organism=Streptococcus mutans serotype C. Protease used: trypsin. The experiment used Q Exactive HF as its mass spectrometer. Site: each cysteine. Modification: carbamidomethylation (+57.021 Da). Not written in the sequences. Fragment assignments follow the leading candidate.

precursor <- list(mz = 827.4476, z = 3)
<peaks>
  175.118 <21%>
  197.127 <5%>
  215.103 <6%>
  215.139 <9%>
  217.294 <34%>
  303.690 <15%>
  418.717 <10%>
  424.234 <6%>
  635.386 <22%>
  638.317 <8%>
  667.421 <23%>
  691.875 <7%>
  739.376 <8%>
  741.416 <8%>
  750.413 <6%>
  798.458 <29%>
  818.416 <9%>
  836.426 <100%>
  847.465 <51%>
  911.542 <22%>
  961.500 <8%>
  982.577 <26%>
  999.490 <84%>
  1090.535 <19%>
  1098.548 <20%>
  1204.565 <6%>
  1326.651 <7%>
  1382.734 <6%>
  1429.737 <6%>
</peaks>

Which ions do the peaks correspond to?
175.118 [y1], 638.317 [y5], 739.376 [y6], 836.426 [y7], 418.717 [y7 2+], 999.490 [y8], 1098.548 [y9], 1326.651 [y11], 667.421 [b6], 798.458 [b7], 911.542 [b8], 982.577 [b9], 1382.734 [b13], 691.875 [b13 2+], 741.416 [b14 2+], 818.416 [y7-H2O]

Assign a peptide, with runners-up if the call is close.
RVLVAQMLATANNVYPTSQTFR (90%)

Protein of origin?
Insulinase family protein (IGS65_007540, A0AAX1K1J2), residues 38 to 59.

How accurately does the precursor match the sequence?
The calculated m/z comes out at 827.4408, for an error of +8.2 ppm.

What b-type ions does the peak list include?
b6, b7, b8, b9, b13 and b14.

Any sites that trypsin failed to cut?
1 missed: after R1.